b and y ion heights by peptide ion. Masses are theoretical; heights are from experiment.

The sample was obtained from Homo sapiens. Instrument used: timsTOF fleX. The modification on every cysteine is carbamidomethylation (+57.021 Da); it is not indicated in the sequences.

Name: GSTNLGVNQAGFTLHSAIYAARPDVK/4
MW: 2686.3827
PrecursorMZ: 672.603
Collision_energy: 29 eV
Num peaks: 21
246.181 693 y2
360.151 411 b4
473.235 435 b5
530.257 467 b6
552.314 628 y10++
595.830 491 y11++
629.325 685 b7
664.359 999 y12++
756.436 161 y7
771.425 491 y14++
844.960 362 y15++
873.470 564 y16++
908.989 653 y17++
919.500 669 y8
942.464 266 b10
1030.040 500 y19++
1032.584 72 y9
1079.574 540 y20++
1108.085 467 y21++
1146.554 161 b12
1360.686 169 b14

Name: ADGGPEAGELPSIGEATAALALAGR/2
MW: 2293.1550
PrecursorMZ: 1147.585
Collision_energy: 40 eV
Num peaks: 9
487.299 999 y5
598.247 526 b7
600.383 537 y6
655.268 398 b8
784.311 537 b9
897.395 537 b10
1100.606 483 y12
1397.775 462 y15
1639.901 376 y17

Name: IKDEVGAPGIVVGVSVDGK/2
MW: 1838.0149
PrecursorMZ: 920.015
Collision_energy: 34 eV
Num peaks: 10
418.230 727 y4
486.256 402 b4
505.262 999 y5
585.324 597 b5
642.346 348 b6
859.488 706 y9
1029.594 554 y11
1079.609 739 b11
1126.647 717 y12
1178.678 445 b12

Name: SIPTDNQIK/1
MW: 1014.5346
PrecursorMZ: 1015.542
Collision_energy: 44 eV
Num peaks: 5
502.298 728 y4
617.325 271 y5
756.352 314 b7
815.426 999 y7
869.436 828 b8

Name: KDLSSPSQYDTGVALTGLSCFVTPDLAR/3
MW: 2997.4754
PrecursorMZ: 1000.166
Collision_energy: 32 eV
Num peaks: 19
359.240 646 y3
571.320 737 y5
639.829 999 y11++
672.367 827 y6
689.828 726 b13++
725.346 626 b14++
771.436 454 y7
832.412 585 b16++
917.465 525 b18++
918.504 373 y8
960.981 858 b19++
1006.484 111 b9
1040.996 626 b20++
1078.538 656 y9
1114.531 252 b21++
1164.065 565 b22++
1165.567 555 y10
1214.589 726 b23++
1335.673 252 y12

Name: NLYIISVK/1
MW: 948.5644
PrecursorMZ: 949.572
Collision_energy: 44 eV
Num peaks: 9
333.213 840 y3
391.198 984 b3
446.297 753 y4
504.282 912 b4
559.381 695 y5
704.398 680 b6
722.445 275 y6
803.466 739 b7
835.529 999 y7

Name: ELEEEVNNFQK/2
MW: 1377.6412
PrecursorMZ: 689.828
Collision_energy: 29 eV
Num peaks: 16
243.134 918 b2
422.240 258 y3
501.219 442 b4
536.283 999 y4
630.262 517 b5
650.326 686 y5
729.330 768 b6
749.394 904 y6
843.373 197 b7
878.437 632 y7
957.416 387 b8
1007.479 449 y8
1104.484 326 b9
1136.522 673 y9
1232.543 279 b10
1249.606 61 y10

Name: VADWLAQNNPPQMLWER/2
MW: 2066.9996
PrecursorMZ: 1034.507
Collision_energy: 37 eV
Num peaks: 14
472.219 346 b4
490.241 999 y3
585.303 173 b5
603.325 496 y4
656.340 353 b6
734.365 496 y5
784.399 240 b7
898.442 406 b8
959.477 398 y7
1012.485 165 b9
1056.530 376 y8
1170.572 413 y9
1284.615 68 y10
1483.711 203 y12

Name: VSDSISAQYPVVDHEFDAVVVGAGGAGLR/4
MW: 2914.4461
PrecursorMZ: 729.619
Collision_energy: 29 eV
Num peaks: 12
379.219 980 y9++
473.283 999 y5
530.305 688 y6
601.342 273 y7
658.363 565 y8
749.862 85 b14++
757.432 245 y9
856.500 226 y10
884.952 462 y18++
980.950 858 b18++
983.013 584 y20++
1080.018 349 b20++

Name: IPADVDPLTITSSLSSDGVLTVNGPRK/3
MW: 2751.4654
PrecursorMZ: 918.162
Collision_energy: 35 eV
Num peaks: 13
386.227 675 y7++
611.304 468 b6
771.447 315 y7
884.531 468 y8
916.000 657 y18++
922.488 324 b9
1040.621 576 y10
1071.592 414 y21++
1129.105 414 y22++
1136.620 360 b11
1178.640 999 y23++
1271.672 333 y25++
1442.796 225 y14